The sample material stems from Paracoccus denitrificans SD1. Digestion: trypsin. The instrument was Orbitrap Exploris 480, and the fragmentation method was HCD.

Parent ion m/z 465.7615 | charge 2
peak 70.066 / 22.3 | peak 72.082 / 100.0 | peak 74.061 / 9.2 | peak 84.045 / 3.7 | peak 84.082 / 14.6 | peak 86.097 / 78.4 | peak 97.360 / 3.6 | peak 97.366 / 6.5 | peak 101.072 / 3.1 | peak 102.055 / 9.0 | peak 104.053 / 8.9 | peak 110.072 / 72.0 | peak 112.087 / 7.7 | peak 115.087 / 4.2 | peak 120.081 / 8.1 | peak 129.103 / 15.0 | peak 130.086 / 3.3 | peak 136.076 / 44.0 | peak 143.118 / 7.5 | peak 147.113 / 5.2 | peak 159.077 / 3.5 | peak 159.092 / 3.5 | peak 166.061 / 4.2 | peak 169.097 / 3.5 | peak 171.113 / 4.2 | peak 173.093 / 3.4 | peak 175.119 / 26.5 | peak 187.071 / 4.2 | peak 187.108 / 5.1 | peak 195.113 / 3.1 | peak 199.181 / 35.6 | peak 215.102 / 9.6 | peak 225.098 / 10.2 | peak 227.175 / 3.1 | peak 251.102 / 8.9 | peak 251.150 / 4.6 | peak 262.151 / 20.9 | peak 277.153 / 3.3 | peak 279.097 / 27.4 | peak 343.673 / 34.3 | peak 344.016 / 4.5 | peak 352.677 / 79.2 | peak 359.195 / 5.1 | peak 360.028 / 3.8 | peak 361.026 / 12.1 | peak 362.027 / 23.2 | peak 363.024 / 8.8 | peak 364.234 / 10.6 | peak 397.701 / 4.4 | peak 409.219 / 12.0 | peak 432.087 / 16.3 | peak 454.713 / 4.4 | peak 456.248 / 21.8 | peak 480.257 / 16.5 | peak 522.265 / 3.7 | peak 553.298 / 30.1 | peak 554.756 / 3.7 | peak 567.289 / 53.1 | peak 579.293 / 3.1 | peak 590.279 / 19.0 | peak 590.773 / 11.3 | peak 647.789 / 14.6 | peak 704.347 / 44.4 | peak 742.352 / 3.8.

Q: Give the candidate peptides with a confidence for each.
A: IIHSSAFR
Certainty: almost certain, 99%
Alternatives: nothing close

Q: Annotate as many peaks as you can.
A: 175.12 [y1]; 480.26 [y4]; 567.29 [y5]; 704.35 [y6]; 352.68 [y6++]; 409.22 [y7++]; 227.18 [b2]; 364.23 [b3]; 343.67 [y6-H2O++]; 199.18 [a2]; 159.08 [int SA]; 225.10 [int HS]; 251.15 [int IH]; 86.10 [L/I immonium]; 110.07 [H immonium]; 112.09 [R-NH3 immonium]; 120.08 [F immonium]